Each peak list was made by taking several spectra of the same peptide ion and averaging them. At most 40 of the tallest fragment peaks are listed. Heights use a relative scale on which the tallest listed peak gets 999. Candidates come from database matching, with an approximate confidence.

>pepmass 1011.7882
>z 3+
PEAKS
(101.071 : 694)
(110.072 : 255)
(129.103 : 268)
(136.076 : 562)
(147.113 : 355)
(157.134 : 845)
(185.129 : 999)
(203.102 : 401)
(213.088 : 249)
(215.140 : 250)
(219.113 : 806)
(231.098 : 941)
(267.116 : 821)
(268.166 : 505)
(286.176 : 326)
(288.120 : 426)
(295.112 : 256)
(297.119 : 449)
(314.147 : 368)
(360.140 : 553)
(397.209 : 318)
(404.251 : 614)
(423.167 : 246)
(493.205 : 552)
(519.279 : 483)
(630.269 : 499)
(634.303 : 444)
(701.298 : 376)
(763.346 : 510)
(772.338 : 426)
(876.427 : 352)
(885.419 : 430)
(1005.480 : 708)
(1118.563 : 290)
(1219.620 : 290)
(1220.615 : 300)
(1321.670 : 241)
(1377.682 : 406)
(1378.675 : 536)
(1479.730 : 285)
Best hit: YMQGQVTADVSQM[Oxidation]AEDQHLLAAHC[Carbamidomethyl]DAK - fairly confident, 90%
Modified residues: oxidation on M13 and carbamidomethylation on C24
Calculated mass: 3032.3426 Da
Bonds covered: 9 of 26
Protein match: tRNA-modifying protein YgfZ (ygfZ, P0ADE8)
Taxon: Escherichia coli
Explained peaks:
a2 267.116
imm(Q) 101.071
imm(Y) 136.076
y4 493.205
y12 1378.675
y5 630.269
y8 885.419
internal TAD 288.120
y7 772.338
y6 701.298
internal QGQ 314.147
y1 147.113
y10-NH3 1118.563
y1-H2O 129.103
b2 295.112
imm(H) 110.072
b3 423.167

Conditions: The sample was prepared from Escherichia coli. Spectra were acquired by HCD fragmentation.